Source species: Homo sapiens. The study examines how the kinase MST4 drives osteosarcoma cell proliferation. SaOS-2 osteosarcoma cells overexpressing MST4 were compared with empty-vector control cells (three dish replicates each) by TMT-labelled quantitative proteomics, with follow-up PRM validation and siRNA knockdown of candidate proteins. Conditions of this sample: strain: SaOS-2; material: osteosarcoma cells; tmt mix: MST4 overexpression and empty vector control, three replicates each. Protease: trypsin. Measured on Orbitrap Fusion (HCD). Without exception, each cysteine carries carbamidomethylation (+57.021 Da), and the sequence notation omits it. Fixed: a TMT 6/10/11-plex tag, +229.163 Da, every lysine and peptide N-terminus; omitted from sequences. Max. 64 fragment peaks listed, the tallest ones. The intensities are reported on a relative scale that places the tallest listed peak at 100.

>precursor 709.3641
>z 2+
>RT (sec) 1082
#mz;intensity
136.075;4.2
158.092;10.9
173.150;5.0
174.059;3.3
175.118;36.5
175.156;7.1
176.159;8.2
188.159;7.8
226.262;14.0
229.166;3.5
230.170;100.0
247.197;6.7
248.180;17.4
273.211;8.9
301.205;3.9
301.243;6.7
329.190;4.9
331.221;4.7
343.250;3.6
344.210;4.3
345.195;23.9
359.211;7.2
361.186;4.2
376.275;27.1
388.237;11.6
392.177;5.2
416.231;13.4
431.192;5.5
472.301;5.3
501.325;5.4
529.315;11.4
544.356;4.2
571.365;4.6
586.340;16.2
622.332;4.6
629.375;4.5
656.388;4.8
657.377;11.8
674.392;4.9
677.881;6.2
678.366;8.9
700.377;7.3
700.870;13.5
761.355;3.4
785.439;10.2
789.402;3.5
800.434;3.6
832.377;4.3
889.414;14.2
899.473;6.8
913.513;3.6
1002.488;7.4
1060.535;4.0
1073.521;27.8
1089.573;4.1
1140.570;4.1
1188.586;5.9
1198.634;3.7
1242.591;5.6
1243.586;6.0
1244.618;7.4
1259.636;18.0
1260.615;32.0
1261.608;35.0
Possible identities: {"DALGAQNASGER": "99%"}
Modifications: only the fixed ones; Calculated mass: 1416.7160 Da; Precursor error: -1.7 ppm; Bonds covered: 9 of 11; Protein match: Asparaginyl-tRNA synthetase (NARS2, Q96I59); Measured neutral mass: 1416.714 Da; Residues whose order the peaks leave open: A8-S9, G10-E11
Fragment matches:
- 158.092: y1-NH3
- 175.118: y1
- 230.170: whole tag
- 345.195: b1
- 361.186: y3
- 388.237: a2
- 416.231: b2
- 431.192: y4-NH3
- 501.325: a3
- 529.315: b3
- 586.340: b4
- 629.375: a5
- 657.377: b5
- 761.355: y7
- 785.439: b6
- 832.377: y8
- 889.414: y9
- 899.473: b7
- 1002.488: y10
- 1073.521: y11